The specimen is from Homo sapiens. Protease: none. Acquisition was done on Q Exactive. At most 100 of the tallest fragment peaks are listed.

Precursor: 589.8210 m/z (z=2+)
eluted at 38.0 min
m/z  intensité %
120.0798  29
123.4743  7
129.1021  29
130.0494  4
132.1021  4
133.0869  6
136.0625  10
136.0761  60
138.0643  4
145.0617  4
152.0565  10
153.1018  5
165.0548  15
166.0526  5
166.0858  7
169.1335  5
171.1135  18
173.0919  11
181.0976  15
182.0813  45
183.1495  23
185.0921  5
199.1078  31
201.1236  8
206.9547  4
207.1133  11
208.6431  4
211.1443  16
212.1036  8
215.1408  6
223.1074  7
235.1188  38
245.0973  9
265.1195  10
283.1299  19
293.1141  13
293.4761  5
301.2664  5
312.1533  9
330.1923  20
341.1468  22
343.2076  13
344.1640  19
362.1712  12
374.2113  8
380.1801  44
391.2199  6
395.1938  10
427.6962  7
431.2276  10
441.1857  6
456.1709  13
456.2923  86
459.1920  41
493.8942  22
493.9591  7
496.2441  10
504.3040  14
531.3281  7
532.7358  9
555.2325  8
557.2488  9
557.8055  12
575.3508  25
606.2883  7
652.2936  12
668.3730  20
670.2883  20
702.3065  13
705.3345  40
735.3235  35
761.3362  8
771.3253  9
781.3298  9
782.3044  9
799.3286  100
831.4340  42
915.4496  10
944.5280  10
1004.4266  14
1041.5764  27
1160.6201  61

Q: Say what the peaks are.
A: y1+ +L at 132.1021, y4+ +PAR at 456.2923, y6+ +PD at 668.3730, y7+ +Y at 831.4340, y8+ +I at 944.5280, y9+ +P at 1041.5764, b2+ +HP at 235.1188, b6++ at 362.1712, b3-H2O+ at 330.1923, b6-H2O+ at 705.3345, Y immonium at 136.0761

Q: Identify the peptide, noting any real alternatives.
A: HPIYPDPARL (secure, 99%)
Probable second peptide in the scan: M[Oxidation]PVDPNEPTY, 2+, precursor 589.76. Ions: y1+ at 182.0813, b2+ at 245.0973, y2+ at 283.1299, b3+ at 344.1640, y3+ at 380.1801, b4+ at 459.1920, b6+ at 670.2883, b7+ at 799.3286